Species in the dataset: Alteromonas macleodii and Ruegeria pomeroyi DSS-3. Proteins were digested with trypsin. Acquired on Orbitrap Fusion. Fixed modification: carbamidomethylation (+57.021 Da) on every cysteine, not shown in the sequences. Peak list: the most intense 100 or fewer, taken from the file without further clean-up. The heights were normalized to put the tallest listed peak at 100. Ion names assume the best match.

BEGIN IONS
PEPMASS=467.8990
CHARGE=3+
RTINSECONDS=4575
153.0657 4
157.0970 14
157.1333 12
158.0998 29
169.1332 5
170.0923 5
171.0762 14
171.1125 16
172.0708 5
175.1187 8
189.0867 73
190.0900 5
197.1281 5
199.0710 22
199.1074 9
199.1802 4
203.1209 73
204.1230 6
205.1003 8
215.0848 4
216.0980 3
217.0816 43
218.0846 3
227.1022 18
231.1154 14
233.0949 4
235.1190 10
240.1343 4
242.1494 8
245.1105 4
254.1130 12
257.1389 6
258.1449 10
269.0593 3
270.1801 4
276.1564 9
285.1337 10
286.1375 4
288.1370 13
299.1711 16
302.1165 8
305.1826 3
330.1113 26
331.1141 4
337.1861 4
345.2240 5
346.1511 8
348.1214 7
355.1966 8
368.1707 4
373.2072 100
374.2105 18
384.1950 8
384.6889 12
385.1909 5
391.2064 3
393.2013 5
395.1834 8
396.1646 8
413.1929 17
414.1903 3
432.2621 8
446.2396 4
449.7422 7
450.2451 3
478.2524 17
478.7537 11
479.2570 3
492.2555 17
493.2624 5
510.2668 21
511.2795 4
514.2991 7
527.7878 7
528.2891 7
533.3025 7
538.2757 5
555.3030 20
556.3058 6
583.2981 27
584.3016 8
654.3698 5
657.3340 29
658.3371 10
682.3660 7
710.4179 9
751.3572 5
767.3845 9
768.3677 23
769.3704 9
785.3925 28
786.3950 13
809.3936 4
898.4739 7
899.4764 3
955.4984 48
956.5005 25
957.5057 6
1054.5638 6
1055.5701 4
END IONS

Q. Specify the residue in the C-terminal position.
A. K, lysine.

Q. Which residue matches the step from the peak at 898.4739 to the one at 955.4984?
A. The gap comes to 57.0245. The residue that fits is glycine (G), residue mass 57.0215.

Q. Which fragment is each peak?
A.
| m/z | ion |
|---|---|
| 276.1564 | y2 |
| 373.2072 | y3 |
| 510.2668 | y4 |
| 657.3340 | y5 |
| 785.3925 | y6 |
| 393.2013 | y6²⁺ |
| 898.4739 | y7 |
| 449.7422 | y7²⁺ |
| 955.4984 | y8 |
| 478.2524 | y8²⁺ |
| 1054.5638 | y9 |
| 527.7878 | y9²⁺ |
| 217.0816 | b2 |
| 348.1214 | b3 |
| 258.1449 | y2-H2O |
| 355.1966 | y3-H2O |
| 492.2555 | y4-H2O |
| 767.3845 | y6-H2O |
| 768.3677 | y6-NH3 |
| 384.1950 | y6-H2O²⁺ |
| 384.6889 | y6-NH3²⁺ |
| 199.0710 | b2-H2O |
| 330.1113 | b3-H2O |
| 189.0867 | a2 |
| 157.0970 | int VG |
| 171.1125 | int GL |
| 199.1074 | int PE-CO |
| 203.1209 | int MV-CO |
| 205.1003 | int TM-CO |
| 215.0848 | int TM-H2O |
| 227.1022 | int PE |
| 231.1154 | int MV |
| 233.0949 | int TM |
| 235.1190 | int HP |
| 242.1494 | int LQ |
| 257.1389 | int FH-CO |
| 270.1801 | int VGL |
| 285.1337 | int FH |
| 288.1370 | int MVG |
| 299.1711 | int GLQ |
| 413.1929 | int QFH |
| 446.2396 | int GLQF |
| 190.0900 | a2 13C |
| 204.1230 | int MV-CO 13C |
| 218.0846 | b2 13C |
| 286.1375 | int FH 13C |
| 331.1141 | b3-H2O 13C |
| 374.2105 | y3 13C |
| 385.1909 | y6-NH3²⁺ 13C |
| 450.2451 | y7²⁺ 13C |
| 478.7537 | y8²⁺ 13C |
| 479.2570 | y8²⁺ 13C2 |
| 493.2624 | y4-H2O 13C |
| 528.2891 | y9²⁺ 13C |
| 658.3371 | y5 13C |
| 769.3704 | y6-NH3 13C |
| 786.3950 | y6 13C |
| 899.4764 | y7 13C |
| 956.5005 | y8 13C |
| 957.5057 | y8 13C2 |
| 1055.5701 | y9 13C |

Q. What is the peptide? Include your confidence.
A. {"DTMVGLQFHPEK": "firm"}

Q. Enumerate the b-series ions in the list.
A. b2 and b3.

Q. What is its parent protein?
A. Imidazole glycerol phosphate synthase subunit HisH (hisH, Q5LU93, Ruegeria pomeroyi), residues 184 to 195.